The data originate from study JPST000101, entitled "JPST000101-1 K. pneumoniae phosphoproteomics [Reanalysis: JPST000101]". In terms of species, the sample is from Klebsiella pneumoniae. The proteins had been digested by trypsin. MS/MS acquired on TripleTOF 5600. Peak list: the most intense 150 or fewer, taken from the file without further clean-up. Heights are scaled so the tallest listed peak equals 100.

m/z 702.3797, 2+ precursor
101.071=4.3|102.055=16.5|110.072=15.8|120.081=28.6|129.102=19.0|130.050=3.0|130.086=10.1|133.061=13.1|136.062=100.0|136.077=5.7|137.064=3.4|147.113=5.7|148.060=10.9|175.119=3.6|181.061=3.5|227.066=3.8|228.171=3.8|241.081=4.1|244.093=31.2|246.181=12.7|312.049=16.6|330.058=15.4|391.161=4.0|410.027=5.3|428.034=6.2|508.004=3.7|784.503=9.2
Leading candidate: DQFTQPVVKDVK (0.90)
Formula: C63H102N16O20
Mass error: -0.6 ppm
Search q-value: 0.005
Identified fragments: 147.113 y1 | 246.181 y2 | 244.093 b2 | 391.161 b3 | 129.102 y1-H2O | 130.086 y1-NH3 | 228.171 y2-H2O | 227.066 b2-NH3 | 101.071 Imm-Q | 120.081 Imm-F